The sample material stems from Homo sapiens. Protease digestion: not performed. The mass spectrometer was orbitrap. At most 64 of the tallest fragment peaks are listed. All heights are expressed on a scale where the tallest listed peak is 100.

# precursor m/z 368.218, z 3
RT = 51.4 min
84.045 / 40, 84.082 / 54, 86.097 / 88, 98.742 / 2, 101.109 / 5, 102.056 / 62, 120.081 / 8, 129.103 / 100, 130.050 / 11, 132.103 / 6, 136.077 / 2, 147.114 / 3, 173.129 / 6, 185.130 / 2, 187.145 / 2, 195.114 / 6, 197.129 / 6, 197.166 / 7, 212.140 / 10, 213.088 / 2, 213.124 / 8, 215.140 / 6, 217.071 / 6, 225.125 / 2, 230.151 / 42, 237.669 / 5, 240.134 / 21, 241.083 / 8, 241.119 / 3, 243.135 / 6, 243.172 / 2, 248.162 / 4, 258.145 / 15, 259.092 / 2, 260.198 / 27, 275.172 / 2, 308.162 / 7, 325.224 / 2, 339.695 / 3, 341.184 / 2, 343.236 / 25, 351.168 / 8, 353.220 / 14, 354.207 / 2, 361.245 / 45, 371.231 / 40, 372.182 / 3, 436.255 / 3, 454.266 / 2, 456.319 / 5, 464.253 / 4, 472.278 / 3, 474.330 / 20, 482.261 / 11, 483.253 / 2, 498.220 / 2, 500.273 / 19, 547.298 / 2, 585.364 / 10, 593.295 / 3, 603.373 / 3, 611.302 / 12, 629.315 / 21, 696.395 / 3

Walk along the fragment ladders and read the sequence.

The 3+ precursor at m/z 368.218 corresponds to a neutral mass of 1101.632 Da.

y series, C-terminal residue first, counted from water plus a proton (19.018):
y1 132.103: +113.085 = L/I
y2 260.198: +128.095 = K
y3 361.245: +101.047 = T
y4 474.330: +113.085 = L/I
y5 603.373: +129.043 = E
The last y ion falls 499.27 short of MH+, which corresponds to a gap, not read here

b ladder, read from the N-terminal end, beginning with a proton (1.007):
b2 258.145: +257.138 = a gap (could be E + K, or R + T, in either order)
b3 371.231: +113.086 = L/I
b4 500.273: +129.042 = E
b5 629.315: +129.042 = E

What the steps support is <257.138>LEELTKL; they leave the rest open. L is written for L/I.

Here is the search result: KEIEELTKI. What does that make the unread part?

257.138 = KE (calculated 257.138)
Its calculated mass is 1101.628 Da, and the precursor gives 1101.632.

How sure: secure
Explained peaks: 84.045 imm. E-H2O, 84.082 imm. K-NH3, 86.097 imm. L/I, 101.109 a1, 102.056 imm. E, 132.103 y1, 187.145 internal LT-CO, 197.129 internal LT-H2O, 215.140 internal LT, 225.125 internal EI-H2O, 230.151 a2, 237.669 y4^2+, 240.134 b2-H2O, 241.083 internal EE-H2O, 241.119 b2-NH3, 243.135 internal EI, 243.172 y2-NH3, 258.145 b2, 259.092 internal EE, 260.198 y2, 343.236 a3, 353.220 b3-H2O, 354.207 b3-NH3, 361.245 y3, 371.231 b3, 456.319 y4-H2O, 472.278 a4, 474.330 y4, 482.261 b4-H2O, 500.273 b4, 585.364 y5-H2O, 603.373 y5, 611.302 b5-H2O, 629.315 b5